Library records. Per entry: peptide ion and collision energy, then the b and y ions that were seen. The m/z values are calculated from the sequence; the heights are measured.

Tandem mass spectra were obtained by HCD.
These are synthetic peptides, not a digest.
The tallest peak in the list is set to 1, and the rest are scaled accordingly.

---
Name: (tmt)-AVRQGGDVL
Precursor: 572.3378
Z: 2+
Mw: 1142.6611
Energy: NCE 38
mass_to_charge: [132.102, 231.170, 301.207, 342.721, 371.232, 399.743, 400.276, 457.256, 506.790, 556.377, 744.400, 843.468, 913.505]
I: [0.03, 0.03, 0.04, 0.01, 0.01, 0.01, 0.04, 1.00, 0.07, 0.02, 0.01, 0.02, 0.03]
annotation: ["y1", "y2", "b1", "b4++", "b5++", "b6++", "b2", "b7++", "b8++", "b3", "y7", "y8", "b7"]

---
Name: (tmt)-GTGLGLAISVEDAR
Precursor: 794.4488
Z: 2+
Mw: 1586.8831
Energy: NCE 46
mass_to_charge: [175.119, 246.156, 287.192, 361.183, 388.239, 445.261, 490.226, 558.345, 615.366, 676.326, 728.450, 799.488, 860.447, 912.572, 999.604, 1030.553]
I: [0.35, 1.00, 0.10, 0.07, 0.07, 0.15, 0.01, 0.09, 0.31, 0.02, 0.17, 0.13, 0.01, 0.02, 0.01, 0.01]
annotation: ["y1", "y2", "b1", "y3", "b2", "b3", "y4", "b4", "b5", "y6", "b6", "b7", "y8", "b8", "b9", "y10"]

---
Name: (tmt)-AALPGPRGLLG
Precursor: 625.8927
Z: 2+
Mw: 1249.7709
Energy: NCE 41
mass_to_charge: [189.123, 301.207, 302.207, 372.244, 446.782, 475.293, 485.328, 515.330, 531.835, 582.381, 588.377, 612.383, 639.403, 669.404, 766.457, 879.541, 950.578]
I: [0.08, 0.35, 0.03, 0.72, 0.13, 0.05, 1.00, 0.01, 0.05, 0.04, 0.04, 0.09, 0.47, 0.07, 0.74, 0.19, 0.31]
annotation: ["y2", "b1", "y3", "b2", "b7++", "b8++", "b3", "y5", "b9++", "b4", "b10++", "y6", "b5", "y7", "y8", "y9", "y10"]

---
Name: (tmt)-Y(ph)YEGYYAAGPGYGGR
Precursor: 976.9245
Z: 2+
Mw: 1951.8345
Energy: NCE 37
mass_to_charge: [175.119, 232.140, 289.162, 452.225, 473.200, 606.299, 636.263, 663.321, 734.358, 765.306, 805.395, 822.327, 985.391, 1148.454, 1188.543, 1219.491, 1290.528, 1317.586, 1347.550, 1480.649]
I: [1.00, 0.16, 0.20, 0.11, 0.76, 0.32, 0.26, 0.55, 0.34, 0.42, 0.37, 0.34, 0.50, 0.41, 0.51, 0.25, 0.26, 0.22, 0.18, 0.33]
annotation: ["y1", "y2", "y3", "y4", "b1", "y6", "b2", "y7", "y8", "b3", "y9", "b4", "b5", "b6", "y12", "b7", "b8", "y13", "b9", "y14"]

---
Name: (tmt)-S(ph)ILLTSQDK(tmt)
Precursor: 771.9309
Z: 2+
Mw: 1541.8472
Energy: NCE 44
mass_to_charge: [376.276, 397.169, 491.303, 619.361, 623.337, 706.393, 807.441, 920.525, 1033.609]
I: [1.00, 0.29, 0.17, 0.08, 0.05, 0.15, 0.14, 0.06, 0.03]
annotation: ["y1", "b1", "y2", "y3", "b3", "y4", "y5", "y6", "y7"]

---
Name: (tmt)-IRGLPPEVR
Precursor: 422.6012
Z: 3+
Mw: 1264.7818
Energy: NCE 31
mass_to_charge: [175.119, 250.181, 250.645, 274.187, 278.692, 299.171, 335.234, 343.254, 383.760, 403.230, 432.287, 496.808, 500.283, 546.342, 597.336, 669.461, 710.420, 767.441, 992.609]
I: [0.29, 0.10, 0.02, 0.70, 0.08, 0.21, 0.17, 0.02, 0.19, 0.02, 0.13, 1.00, 0.26, 0.10, 0.27, 0.04, 0.03, 0.06, 0.05]
annotation: ["y1", "b2++", "y4++", "y2", "b3++", "y5++", "b4++", "b1", "b5++", "y3", "b6++", "b7++", "y4", "b8++", "y5", "b4", "y6", "y7", "b7"]